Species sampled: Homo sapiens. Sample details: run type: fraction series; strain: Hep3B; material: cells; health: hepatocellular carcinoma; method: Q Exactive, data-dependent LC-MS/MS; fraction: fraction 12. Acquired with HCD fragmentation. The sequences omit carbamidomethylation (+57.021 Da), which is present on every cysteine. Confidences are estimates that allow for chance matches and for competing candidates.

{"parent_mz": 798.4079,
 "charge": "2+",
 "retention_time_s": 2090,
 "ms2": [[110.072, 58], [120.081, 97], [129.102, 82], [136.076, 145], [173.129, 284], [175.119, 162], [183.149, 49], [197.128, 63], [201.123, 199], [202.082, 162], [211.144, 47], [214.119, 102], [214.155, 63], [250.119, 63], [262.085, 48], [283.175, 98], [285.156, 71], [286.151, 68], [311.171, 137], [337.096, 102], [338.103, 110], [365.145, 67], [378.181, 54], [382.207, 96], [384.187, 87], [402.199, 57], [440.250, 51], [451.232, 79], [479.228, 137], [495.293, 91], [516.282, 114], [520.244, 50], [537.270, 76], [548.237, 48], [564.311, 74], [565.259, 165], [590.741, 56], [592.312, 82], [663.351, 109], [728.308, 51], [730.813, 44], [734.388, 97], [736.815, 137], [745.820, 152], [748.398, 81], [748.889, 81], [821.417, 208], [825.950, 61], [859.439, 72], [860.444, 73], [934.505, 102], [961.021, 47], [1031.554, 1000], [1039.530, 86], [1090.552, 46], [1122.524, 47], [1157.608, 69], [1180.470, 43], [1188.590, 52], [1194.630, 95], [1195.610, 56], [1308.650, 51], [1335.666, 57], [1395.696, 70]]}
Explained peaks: {"y3+ +CAK": 378.181, "y4+ +T": 479.228, "y5+ +L": 592.312, "y6+ +A": 663.351, "y7+ +A": 734.388, "y8+ +S": 821.417, "y9+ +L": 934.505, "y10+ +P": 1031.554, "y10++": 516.282, "y11+ +Y": 1194.630, "y12+ +N": 1308.650, "y13+ +S": 1395.696, "b2+ +SI": 201.123, "b4+ +SN": 402.199, "b5+ +Y": 565.259, "y1-H2O+": 129.102, "b4-H2O+": 384.187, "b5-NH3+": 548.237, "a2+": 173.129, "a5+": 537.270, "int(PL-CO)": 183.149, "int(SN)": 202.082, "int(PL)": 211.144, "int(TC)": 262.085, "int(SNY)": 365.145, "int(PLSAA)": 440.250, "Imm-Y": 136.076}
Interpretation: SISNYPLSAALTCAK, high, 99%
Modifications: only the fixed ones
Formula: C69H114N18O23S
Theoretical neutral mass: 1594.8025 Da
Precursor mass error: -0.8 ppm
Explained intensity: 56%
Cleavages seen: 11 of 14
Protein: Ribosomal RNA small subunit methyltransferase NEP1 (EMG1, Q92979)
Location: 218-232
Precursor neutral mass: 1594.801 Da